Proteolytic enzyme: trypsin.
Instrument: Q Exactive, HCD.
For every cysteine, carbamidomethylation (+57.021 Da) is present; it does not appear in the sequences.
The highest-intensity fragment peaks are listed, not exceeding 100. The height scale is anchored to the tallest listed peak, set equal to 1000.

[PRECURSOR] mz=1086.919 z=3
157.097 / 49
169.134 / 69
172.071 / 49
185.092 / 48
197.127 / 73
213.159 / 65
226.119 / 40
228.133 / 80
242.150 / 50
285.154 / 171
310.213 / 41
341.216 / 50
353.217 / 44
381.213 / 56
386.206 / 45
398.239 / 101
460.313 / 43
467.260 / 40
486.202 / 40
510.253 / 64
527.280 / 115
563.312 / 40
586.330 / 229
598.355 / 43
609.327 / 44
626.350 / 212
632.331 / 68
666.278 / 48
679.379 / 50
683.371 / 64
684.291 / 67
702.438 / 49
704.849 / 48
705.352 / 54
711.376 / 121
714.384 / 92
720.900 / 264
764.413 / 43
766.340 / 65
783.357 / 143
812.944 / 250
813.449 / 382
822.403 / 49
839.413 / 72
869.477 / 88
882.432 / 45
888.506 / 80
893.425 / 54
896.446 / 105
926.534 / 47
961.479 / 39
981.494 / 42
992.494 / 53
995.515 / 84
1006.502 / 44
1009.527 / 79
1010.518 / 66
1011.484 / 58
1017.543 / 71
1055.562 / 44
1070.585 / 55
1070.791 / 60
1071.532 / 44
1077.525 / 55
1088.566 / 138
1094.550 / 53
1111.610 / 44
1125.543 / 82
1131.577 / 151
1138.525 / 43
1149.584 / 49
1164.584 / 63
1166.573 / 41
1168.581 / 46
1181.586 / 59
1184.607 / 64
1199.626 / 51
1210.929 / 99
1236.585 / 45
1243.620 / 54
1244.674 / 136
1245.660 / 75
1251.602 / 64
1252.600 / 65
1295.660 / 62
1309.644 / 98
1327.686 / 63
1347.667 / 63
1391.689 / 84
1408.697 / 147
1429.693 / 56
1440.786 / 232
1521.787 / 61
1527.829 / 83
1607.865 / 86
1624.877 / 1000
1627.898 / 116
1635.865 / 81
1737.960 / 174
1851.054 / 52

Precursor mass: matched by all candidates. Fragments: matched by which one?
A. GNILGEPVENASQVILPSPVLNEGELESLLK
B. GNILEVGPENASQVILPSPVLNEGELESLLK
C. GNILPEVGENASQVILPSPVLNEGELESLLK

B.

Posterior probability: 99%
What each peak is:
y4 460.313
y6 702.438
y8 888.506
y9 1017.543
y10 1131.577
y11 1244.674
y13 1440.786
y13++ 720.900
y14 1527.829
y14++ 764.413
y15 1624.877
y15++ 812.944
y16 1737.960
y16++ 869.477
y17 1851.054
b2 172.071
b3 285.154
b4 398.239
b5 527.280
b6 626.350
b7 683.371
b11 1094.550
b12 1181.586
b13 1309.644
b14 1408.697
b15 1521.787
y15-NH3 1607.865
b4-NH3 381.213
b5-NH3 510.253
b6-NH3 609.327
b11-NH3 1077.525
b14-NH3 1391.689
a6 598.355
int. VG 157.097
int. PV-CO 169.134
int. PS 185.092
int. PV 197.127
int. VI 213.159
int. NI 228.133
int. PVL 310.213
int. NIL 341.216
int. ASQV 386.206
y15++ M+1 813.449